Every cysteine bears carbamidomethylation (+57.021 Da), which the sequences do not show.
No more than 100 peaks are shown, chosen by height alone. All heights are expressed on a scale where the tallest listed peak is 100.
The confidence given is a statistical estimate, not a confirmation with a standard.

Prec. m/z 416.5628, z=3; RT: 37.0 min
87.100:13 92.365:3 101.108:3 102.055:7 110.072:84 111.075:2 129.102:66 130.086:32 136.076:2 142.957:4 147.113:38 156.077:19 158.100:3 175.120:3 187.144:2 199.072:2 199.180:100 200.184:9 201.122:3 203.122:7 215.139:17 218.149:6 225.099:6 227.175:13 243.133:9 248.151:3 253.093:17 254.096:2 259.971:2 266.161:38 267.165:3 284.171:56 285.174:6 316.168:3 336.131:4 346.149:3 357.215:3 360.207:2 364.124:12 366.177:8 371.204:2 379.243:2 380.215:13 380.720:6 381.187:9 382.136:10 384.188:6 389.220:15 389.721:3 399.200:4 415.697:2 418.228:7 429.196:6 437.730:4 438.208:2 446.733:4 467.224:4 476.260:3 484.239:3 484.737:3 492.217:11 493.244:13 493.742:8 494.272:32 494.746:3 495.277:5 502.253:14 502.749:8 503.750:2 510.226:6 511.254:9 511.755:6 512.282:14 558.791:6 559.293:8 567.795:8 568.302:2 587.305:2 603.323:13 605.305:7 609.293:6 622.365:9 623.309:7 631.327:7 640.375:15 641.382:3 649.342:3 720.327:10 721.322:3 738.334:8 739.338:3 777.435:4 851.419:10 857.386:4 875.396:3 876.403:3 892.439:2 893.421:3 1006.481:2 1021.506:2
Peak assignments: imm K at 101.108, imm E at 102.055, imm H at 110.072, imm H M+1 at 111.075, y1-H2O at 129.102, y1-NH3 at 130.086, y1 at 147.113, a2 at 199.180, a2 M+1 at 200.184, internal-IE-CO at 215.139, internal-DH-CO at 225.099, b2 at 227.175, internal-IE at 243.133, internal-DH at 253.093, internal-DH M+1 at 254.096, y2-H2O at 266.161, y2-H2O M+1 at 267.165, y2 at 284.171, y2 M+1 at 285.174, internal-KLD at 357.215, internal-EDH-H2O at 364.124, internal-LDH at 366.177, internal-HKL at 379.243, y6-H2O++ at 380.215, y6-H2O++ M+1 at 380.720, y3-H2O at 381.187, internal-EDH at 382.136, y6++ at 389.220, y6++ M+1 at 389.721, y3 at 399.200, y7-H2O++ at 437.730, y7++ at 446.733, y4-H2O at 494.272, y4-H2O M+1 at 495.277, y8-H2O++ at 502.253, internal-EDHK at 510.226, y8++ at 511.254, y8++ M+1 at 511.755, y4 at 512.282, y9-H2O++ at 558.791, y9-H2O++ M+1 at 559.293, y9++ at 567.795, y9++ M+1 at 568.302, y5-H2O at 622.365, y5 at 640.375, y5 M+1 at 641.382, y6 at 777.435, y8 at 1021.506
Leading candidate: LIEDHKLDHK, probability 99%
PTMs: none; Chemical formula: C55H90N16O17; Theoretical neutral mass: 1246.6670 Da; Share of listed intensity explained: 74%

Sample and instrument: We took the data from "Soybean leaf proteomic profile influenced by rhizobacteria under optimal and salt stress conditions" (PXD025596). Sampled organism(s): Glycine max. The sample: material: leaf; setting: growth chamber, vermiculite; time: 28 days after planting. Peptides were generated by digestion with trypsin. Data were collected on Q Exactive HF.